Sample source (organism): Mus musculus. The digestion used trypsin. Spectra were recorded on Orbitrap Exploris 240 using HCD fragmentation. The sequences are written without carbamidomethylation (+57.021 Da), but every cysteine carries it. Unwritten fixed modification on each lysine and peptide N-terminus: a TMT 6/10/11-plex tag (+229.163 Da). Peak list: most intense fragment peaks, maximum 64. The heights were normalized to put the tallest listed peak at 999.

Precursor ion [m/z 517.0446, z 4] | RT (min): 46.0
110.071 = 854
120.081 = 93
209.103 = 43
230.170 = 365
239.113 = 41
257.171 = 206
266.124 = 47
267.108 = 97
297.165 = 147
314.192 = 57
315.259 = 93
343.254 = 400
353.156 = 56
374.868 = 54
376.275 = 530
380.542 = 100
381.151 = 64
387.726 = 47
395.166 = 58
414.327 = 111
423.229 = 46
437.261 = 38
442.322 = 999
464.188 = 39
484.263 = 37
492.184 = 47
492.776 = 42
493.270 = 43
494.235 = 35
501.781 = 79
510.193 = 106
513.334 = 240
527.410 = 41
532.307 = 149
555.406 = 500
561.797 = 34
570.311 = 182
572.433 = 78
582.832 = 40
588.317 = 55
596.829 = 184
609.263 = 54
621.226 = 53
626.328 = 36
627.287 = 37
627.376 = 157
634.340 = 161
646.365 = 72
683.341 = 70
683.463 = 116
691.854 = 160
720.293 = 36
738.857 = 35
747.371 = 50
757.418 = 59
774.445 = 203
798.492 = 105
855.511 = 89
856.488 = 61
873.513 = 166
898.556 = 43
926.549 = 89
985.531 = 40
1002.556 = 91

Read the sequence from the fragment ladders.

The precursor at m/z 517.0446, charge 4+, has a neutral mass of 2064.149 Da.

The y ions, taken from the C-terminus, build up from water plus a proton (19.018):
y1 376.275: +357.257 = K(+229.16)
y2 513.334: +137.059 = H
y3 627.376: +114.042 = N
y4 774.445: +147.069 = F
y5 873.513: +99.068 = V
y6 1002.556: +129.043 = E
MH+ minus the last y ion: 1062.60 = a stretch that the mass alone does not identify

b series read N-terminus first; origin at a proton (1.007):
b1 343.254: +342.247 = L/I with the terminal +229.16
b2 442.322: +99.068 = V
b3 555.406: +113.084 = L/I
b4 683.463: +128.057 = Q
b5 798.492: +115.029 = tentatively D
b6 855.511: +57.019 = G
b7 926.549: +71.038 = A

Across the two ladders, b 926.549 to the complement of y 1002.556: 137.06 = H

Sequence with mass gaps: LVLQ[115.029]GAHEVFNHK. I and L are not distinguished.

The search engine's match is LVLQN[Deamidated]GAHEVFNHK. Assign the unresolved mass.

115.029 Da is N[Deamidated], whose residues add up to 115.027.
The whole peptide comes to 2064.152 Da, against 2064.149 measured.

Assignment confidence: firm, 99%
Fragment assignments: Imm-H (110.071), Imm-F (120.081), AH internal (209.103), tag ion (230.170), HE-28 internal (239.113), y2^2 (257.171), GAH internal (266.124), HE internal (267.108), y3^2 (314.192), a1 (315.259), b1 (343.254), y1 (376.275), y7^3 (380.542), N[Deamidated]GAH internal (381.151), y4^2 (387.726), GAHE internal (395.166), a2 (414.327), y9^3 (423.229), y5^2 (437.261), b2 (442.322), y6-18^2 (492.776), y6-17^2 (493.270), y6^2 (501.781), y2 (513.334), a3 (527.410), b8^2 (532.307), b3 (555.406), y7-17^2 (561.797), y7^2 (570.311), b9-17^2 (588.317), b9^2 (596.829), y3 (627.376), y9^2 (634.340), b10^2 (646.365), y10-17^2 (683.341), b4 (683.463), y10^2 (691.854), y11-17^2 (747.371), y4-17 (757.418), y4 (774.445), b5 (798.492), b6 (855.511), y5-17 (856.488), y5 (873.513), a7 (898.556), b7 (926.549), y6-17 (985.531), y6 (1002.556)